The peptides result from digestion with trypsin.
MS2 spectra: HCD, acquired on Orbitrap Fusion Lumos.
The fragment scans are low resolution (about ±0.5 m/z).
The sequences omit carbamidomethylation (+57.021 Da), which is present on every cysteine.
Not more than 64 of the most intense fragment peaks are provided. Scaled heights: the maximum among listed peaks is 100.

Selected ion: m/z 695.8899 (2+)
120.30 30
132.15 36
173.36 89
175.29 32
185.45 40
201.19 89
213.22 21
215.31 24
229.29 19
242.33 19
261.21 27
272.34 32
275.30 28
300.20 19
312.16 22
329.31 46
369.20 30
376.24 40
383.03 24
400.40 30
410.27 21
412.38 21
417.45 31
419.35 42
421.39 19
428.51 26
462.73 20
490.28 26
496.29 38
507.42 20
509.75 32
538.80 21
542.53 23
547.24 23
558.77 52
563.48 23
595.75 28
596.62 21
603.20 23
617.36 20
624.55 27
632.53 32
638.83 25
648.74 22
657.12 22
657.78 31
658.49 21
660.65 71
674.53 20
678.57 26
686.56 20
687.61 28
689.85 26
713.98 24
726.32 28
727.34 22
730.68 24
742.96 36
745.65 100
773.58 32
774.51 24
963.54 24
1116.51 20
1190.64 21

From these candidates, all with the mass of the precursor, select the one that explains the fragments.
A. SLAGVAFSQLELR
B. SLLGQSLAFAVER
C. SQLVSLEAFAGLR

A

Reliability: very high, 99%
Identified fragments:
  120.30 F immonium
  173.36 a2
  175.29 y1
  201.19 b2
  272.34 b3
  329.31 b4
  400.40 a5 or y3-NH3
  417.45 y3
  428.51 b5
  658.49 y5
  745.65 y6
  963.54 y8